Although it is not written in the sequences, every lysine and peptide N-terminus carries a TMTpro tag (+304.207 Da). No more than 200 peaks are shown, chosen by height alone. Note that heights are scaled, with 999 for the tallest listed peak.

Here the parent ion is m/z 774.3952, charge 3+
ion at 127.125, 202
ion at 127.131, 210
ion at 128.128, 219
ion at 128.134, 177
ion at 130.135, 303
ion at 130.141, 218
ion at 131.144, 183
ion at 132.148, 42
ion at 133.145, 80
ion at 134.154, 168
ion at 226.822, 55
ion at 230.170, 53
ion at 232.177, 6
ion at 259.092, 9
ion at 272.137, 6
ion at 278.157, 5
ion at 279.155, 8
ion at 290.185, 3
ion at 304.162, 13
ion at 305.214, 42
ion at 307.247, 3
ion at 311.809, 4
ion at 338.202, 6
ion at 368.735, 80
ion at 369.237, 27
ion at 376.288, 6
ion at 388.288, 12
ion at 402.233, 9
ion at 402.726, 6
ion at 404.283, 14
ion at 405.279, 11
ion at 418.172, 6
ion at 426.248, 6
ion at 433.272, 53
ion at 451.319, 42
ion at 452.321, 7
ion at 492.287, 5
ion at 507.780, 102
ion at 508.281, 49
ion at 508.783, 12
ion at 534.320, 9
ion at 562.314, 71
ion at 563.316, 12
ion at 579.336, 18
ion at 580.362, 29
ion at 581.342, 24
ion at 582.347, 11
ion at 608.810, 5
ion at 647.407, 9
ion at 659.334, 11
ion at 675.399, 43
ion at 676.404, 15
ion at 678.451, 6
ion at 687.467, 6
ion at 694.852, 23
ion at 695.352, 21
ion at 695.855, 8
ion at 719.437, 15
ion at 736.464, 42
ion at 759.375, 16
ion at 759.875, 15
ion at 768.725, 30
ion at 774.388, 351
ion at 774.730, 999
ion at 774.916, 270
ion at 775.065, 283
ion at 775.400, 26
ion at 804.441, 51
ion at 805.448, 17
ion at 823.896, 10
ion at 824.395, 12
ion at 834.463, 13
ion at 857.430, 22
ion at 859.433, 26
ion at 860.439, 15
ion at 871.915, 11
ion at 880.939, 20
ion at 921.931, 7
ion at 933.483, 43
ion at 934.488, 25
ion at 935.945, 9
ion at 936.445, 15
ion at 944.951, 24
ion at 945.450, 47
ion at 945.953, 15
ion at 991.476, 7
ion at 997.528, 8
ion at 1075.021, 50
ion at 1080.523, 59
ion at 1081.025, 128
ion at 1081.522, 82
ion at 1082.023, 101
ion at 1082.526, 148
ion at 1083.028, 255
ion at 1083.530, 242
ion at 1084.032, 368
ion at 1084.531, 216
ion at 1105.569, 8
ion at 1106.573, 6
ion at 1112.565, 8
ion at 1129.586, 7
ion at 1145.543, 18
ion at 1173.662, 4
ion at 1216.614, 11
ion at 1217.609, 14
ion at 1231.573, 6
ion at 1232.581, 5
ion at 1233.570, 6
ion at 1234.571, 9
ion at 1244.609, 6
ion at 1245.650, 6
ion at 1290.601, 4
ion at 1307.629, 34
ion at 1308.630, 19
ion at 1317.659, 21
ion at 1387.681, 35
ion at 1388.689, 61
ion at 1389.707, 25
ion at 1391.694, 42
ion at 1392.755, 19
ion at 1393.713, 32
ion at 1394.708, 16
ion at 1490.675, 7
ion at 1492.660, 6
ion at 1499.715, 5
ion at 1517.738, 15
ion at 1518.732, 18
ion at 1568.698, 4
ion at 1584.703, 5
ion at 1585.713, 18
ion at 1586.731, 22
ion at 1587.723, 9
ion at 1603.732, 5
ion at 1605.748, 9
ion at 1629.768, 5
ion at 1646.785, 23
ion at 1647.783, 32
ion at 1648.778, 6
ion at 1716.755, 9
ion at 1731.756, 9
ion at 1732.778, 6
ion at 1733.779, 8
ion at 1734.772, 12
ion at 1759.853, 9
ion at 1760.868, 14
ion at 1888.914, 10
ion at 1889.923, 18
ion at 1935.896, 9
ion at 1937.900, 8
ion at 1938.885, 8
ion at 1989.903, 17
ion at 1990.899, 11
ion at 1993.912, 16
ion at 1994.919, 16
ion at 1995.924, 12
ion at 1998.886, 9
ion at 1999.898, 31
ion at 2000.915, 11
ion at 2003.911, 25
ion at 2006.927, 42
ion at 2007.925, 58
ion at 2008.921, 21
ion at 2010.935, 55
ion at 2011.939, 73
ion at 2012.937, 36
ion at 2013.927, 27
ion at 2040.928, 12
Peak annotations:
- 451.319: y1
- 580.362: y2
- 736.464: y3
- 368.735: y3 2+
- 426.248: y4 2+
- 507.780: y5 2+
- 1129.586: y6
- 1216.614: y7
- 608.810: y7 2+
- 1317.659: y8
- 659.334: y8 2+
- 1388.689: y9
- 694.852: y9 2+
- 1517.738: y10
- 759.375: y10 2+
- 1646.785: y11
- 823.896: y11 2+
- 1759.853: y12
- 1888.914: y13
- 944.951: y13 2+
- 433.272: b1
- 562.314: b2
- 675.399: b3
- 804.441: b4
- 933.483: b5
- 1105.569: b7
- 1307.629: b9
- 1585.713: b11
- 719.437: y3-NH3
- 834.463: y4-NH3
- 997.528: y5-NH3
- 1499.715: y10-H2O
- 1629.768: y11-NH3
- 871.915: y12-NH3 2+
- 936.445: y13-NH3 2+
- 1290.601: b9-NH3
- 1568.698: b11-NH3
- 405.279: a1
- 534.320: a2
- 647.407: a3
- 768.725: p-NH3 3+
- 305.214: intact tag
- 127.125: reporter ion
- 127.131: reporter ion
- 128.128: reporter ion
- 128.134: reporter ion
- 130.135: reporter ion
- 130.141: reporter ion
- 131.144: reporter ion
- 132.148: reporter ion
- 133.145: reporter ion
- 134.154: reporter ion
- 369.237: y3 2+ M+1
- 452.321: y1 M+1
- 508.281: y5 2+ M+1
- 508.783: y5 2+ M+2
- 563.316: b2 M+1
- 676.404: b3 M+1
- 695.352: y9 2+ M+1
- 695.855: y9 2+ M+2
- 759.875: y10 2+ M+1
- 805.448: b4 M+1
- 824.395: y11 2+ M+1
- 934.488: b5 M+1
- 945.450: y13 2+ M+1
- 945.953: y13 2+ M+2
- 1106.573: b7 M+1
- 1217.609: y7 M+1
- 1308.630: b9 M+1
- 1518.732: y10 M+1
- 1647.783: y11 M+1
- 1648.778: y11 M+2
- 1760.868: y12 M+1
- 1889.923: y13 M+1
Best hit: QQ[Deamidated]IEEATSDYDREK
Confidence: highly likely
Elemental formula: C86[13C]14H159N21[15N]4O37 | Monoisotopic mass: 2320.1680 Da | Precursor mass error: -1.8 ppm | Intensity explained: 40% | Backbone bonds with an ion: 13 of 13 | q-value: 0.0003 | Order not shown by the fragments: none

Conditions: Digestion enzyme: trypsin. Spectrometer: Orbitrap Fusion Lumos.